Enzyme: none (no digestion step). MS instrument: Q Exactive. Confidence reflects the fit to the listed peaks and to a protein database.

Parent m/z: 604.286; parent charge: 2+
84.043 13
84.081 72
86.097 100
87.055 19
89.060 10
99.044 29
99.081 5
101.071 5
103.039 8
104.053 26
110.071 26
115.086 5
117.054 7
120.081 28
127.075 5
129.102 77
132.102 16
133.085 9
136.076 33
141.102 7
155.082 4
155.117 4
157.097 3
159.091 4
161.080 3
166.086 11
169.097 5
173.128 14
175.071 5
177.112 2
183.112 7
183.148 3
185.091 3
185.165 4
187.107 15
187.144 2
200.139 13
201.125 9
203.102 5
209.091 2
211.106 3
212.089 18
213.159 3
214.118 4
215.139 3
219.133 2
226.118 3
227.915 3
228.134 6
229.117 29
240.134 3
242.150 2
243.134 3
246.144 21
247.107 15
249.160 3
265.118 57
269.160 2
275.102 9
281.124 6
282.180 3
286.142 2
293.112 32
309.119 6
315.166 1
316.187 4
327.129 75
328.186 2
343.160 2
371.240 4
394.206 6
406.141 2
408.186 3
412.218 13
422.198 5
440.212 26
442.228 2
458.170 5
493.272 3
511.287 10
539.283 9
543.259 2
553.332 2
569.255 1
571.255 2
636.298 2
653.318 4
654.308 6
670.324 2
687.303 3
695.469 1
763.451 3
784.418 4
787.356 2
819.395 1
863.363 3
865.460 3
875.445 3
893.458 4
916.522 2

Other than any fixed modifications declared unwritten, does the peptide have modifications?
Negative.

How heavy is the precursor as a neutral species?
From (m/z − 1.00728) × 2 we get 1206.557 Da.

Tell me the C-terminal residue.
Residue: leucine or isoleucine (L/I).

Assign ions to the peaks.
* 132.102 = y1
* 246.144 = y2
* 784.418 = y8
* 293.112 = b2
* 863.363 = b8
* 228.134 = y2-H2O
* 229.117 = y2-NH3
* 328.186 = y3-NH3
* 275.102 = b2-H2O
* 406.141 = b3-H2O
* 265.118 = a2
* 286.142 = int. GDL
* 327.129 = int. PGGD
* 343.160 = int. GGDL
* 440.212 = int. PGGDL
* 442.228 = int. DLVN
* 539.283 = int. PGGDLV
* 84.043 = immonium E-H2O
* 86.097 = immonium L/I
* 87.055 = immonium N
* 104.053 = immonium M
* 136.076 = immonium Y

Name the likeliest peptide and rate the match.
EYMPGGDLVNL
Chance of being right: 0.98

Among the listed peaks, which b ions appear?
b2 and b8.

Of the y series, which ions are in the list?
y1, y2 and y8.

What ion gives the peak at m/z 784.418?
m/z 784.418 is due to y8, that is, the last 8 residues (PGGDLVNL), charge 1+.